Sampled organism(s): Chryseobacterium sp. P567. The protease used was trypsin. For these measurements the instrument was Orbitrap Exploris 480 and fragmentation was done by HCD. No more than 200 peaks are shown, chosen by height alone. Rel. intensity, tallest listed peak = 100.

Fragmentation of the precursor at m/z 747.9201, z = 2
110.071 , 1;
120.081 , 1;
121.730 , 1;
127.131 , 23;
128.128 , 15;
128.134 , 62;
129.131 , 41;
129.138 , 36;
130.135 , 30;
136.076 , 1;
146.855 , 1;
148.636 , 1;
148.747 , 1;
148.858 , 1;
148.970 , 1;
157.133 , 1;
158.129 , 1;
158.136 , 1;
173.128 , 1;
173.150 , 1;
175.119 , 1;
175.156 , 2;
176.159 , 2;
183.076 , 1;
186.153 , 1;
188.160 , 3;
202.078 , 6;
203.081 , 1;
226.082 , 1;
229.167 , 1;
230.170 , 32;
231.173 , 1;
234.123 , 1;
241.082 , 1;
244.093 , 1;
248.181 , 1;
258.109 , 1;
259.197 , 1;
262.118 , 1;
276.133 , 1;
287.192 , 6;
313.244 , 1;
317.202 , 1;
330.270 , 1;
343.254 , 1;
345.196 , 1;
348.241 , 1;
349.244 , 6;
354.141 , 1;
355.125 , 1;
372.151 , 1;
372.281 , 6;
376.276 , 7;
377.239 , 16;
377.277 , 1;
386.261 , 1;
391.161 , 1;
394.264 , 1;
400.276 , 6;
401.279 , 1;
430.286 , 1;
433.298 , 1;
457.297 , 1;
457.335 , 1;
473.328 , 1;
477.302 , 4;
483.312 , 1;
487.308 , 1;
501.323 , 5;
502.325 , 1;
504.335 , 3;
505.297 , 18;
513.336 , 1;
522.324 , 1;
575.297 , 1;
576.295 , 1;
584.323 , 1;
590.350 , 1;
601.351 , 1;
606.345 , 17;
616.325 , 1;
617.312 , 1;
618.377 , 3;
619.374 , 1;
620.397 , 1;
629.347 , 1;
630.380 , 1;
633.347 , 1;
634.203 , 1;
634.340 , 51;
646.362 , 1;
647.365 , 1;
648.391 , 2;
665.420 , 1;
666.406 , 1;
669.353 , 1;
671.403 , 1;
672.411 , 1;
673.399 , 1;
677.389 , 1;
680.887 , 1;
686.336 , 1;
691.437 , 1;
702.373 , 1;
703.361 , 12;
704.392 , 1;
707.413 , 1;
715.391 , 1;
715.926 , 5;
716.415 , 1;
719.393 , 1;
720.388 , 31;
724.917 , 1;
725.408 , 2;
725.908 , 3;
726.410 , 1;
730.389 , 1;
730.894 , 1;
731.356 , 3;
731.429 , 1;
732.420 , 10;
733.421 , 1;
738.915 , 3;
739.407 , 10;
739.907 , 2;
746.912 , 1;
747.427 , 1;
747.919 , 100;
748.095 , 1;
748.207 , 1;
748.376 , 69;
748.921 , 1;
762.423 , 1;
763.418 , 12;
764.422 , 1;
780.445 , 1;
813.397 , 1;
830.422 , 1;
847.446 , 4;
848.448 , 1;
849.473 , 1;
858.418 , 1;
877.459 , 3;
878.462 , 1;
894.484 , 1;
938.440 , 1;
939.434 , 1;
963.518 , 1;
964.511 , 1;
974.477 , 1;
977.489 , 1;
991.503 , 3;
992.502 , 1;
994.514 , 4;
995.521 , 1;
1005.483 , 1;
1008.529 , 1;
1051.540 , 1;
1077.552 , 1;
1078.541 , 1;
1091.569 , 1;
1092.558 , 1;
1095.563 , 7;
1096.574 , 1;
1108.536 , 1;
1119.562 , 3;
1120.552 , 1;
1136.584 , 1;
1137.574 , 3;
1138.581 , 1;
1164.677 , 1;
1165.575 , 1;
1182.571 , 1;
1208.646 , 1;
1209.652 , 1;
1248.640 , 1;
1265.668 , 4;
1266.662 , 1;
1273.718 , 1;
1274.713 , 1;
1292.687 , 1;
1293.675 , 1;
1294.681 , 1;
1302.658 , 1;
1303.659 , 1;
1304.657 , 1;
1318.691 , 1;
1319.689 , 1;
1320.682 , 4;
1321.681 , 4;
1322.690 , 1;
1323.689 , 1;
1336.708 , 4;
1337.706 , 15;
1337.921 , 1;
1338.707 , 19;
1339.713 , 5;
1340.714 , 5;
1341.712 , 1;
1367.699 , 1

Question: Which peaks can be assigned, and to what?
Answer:
y1 +K[+229.1629]	376.276
y2 +Q	504.335
y3 +N	618.377
y4 +N	732.420
y5 +D	847.446
y6 +F	994.514
y7 +T	1095.563
y8 +I	1208.646
b1 +[+229.1629]-G	287.192
b2 +I	400.276
b3 +T	501.323
b4 +F	648.391
b5 +D	763.418
b6 +N	877.459
b7 +N	991.503
b8 +Q	1119.562
y2-NH3	487.308
y3-NH3	601.351
y4-NH3	715.391
y5-NH3	830.422
y6-NH3	977.489
y7-H2O	1077.552
y7-NH3	1078.541
b3-H2O	483.312
b4-H2O	630.380
b7-NH3	974.477
a1	259.197
a2	372.281
a3	473.328
a4	620.397
a8	1091.569
p-H2O++	738.915
p-NH3++	739.407
p++	747.919
immonium F	120.081
tag ion	230.170
reporter ion	127.131
reporter ion	128.128
reporter ion	128.134
reporter ion	129.131
reporter ion	129.138
reporter ion	130.135
tag ion M+1	231.173
y1 M+1	377.277
b2 M+1	401.279
b3 M+1	502.325
y4 M+1	733.421
p-NH3++ M+1	739.907
b5 M+1	764.422
y5 M+1	848.448
b6 M+1	878.462
b7 M+1	992.502
y6 M+1	995.521
y7 M+1	1096.574
y8 M+1	1209.652

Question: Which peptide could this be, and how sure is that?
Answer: [+229.1629]-GITFDNNQK[+229.1629]
Reliability: 99%
Alternative assignments: none